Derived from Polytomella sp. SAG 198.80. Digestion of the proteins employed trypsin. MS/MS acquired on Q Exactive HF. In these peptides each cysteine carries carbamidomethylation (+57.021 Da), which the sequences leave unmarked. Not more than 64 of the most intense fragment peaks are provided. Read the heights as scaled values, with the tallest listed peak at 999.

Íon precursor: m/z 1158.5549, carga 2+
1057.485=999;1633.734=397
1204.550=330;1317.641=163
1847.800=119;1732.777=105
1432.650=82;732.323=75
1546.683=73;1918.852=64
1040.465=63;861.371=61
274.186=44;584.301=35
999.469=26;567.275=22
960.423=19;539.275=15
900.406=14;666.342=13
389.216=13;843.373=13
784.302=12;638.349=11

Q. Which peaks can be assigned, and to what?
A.
m/z 274.186: y2
m/z 389.216: y3
m/z 732.323: y6
m/z 861.371: y7
m/z 960.423: y8
m/z 1057.485: y9
m/z 1204.550: y10
m/z 1317.641: y11
m/z 1432.650: y12
m/z 1546.683: y13
m/z 1633.734: y14
m/z 1732.777: y15
m/z 1847.800: y16
m/z 1918.852: y17
m/z 584.301: b6
m/z 999.469: b10
m/z 1040.465: y9-NH3
m/z 567.275: b6-NH3
m/z 666.342: b7-NH3

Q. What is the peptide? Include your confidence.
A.
- VLANADVSNDLFPVENNDDVR: 0.99

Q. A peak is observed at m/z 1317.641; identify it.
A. The ion y11 gives the peak at m/z 1317.641; it corresponds to the last 11 residues (LFPVENNDDVR), charge 1+.

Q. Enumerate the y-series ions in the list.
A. y2, y3, y6, y7, y8, y9, y10, y11, y12, y13, y14, y15, y16 and y17.